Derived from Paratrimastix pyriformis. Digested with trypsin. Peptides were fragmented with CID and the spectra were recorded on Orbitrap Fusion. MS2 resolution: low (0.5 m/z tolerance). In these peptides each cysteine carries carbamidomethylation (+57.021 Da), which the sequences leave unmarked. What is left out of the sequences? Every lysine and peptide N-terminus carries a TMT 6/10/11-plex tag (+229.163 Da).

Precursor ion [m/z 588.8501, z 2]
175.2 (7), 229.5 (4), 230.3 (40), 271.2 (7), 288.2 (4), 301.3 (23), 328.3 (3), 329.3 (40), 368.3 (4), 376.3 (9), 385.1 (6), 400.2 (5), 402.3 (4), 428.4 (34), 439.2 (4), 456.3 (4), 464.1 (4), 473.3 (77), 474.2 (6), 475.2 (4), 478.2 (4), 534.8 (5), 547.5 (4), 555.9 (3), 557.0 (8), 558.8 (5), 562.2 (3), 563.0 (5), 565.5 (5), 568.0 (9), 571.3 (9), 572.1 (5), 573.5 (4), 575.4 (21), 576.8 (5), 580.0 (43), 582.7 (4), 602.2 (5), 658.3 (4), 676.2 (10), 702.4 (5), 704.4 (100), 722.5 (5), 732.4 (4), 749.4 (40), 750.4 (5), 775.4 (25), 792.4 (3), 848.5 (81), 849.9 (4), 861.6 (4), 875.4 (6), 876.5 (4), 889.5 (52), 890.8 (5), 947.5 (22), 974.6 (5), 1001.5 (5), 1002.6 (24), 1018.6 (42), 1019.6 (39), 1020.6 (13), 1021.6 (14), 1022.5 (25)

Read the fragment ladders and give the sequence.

Charge 2+ and m/z 588.8501 put the neutral mass of the precursor at 1175.686 Da.

y series (read from the C-terminus; start 19.018, water plus a proton):
y1 175.2: +156.2 = R
y2 288.2: +113.0 = L/I
y3 402.3: +114.1 = N
y4 473.3: +71.0 = A
y6 749.4: +276.1 = maybe E + F, or E + M(+15.99), or L/I + Y; order not shown
y7 848.5: +99.1 = V
Step from the final y ion to the whole peptide (MH+): 328.2 = V with the terminal +229.16

b ladder from the N-terminus, baseline proton = 1.007:
b1 329.3: +328.3 = V with the terminal +229.16
b2 428.4: +99.1 = V
b3 575.4: +147.0 = F
b4 704.4: +129.0 = E
b5 775.4: +71.0 = A
b6 889.5: +114.1 = N
b7 1002.6: +113.1 = L/I
From: last b ion; to: whole peptide (MH+ - H2O); difference: 156.1 = R

It matches VVFEANLR, which is 1175.687 Da by calculation. The mass differences alone cannot distinguish L from I.

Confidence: 99%
Annotation:
ion	m/z
y1	175.2
y2	288.2
y3	402.3
y4	473.3
y6	749.4
y7	848.5
b1	329.3
b2	428.4
b3	575.4
b4	704.4
b5	775.4
b6	889.5
b7	1002.6
y2-NH3	271.2
y4-NH3	456.3
y6-NH3	732.4
a1	301.3
a3	547.5
a6	861.6
a7	974.6
p-H2O++	580.0
y4 M+1	474.2
y6 M+1	750.4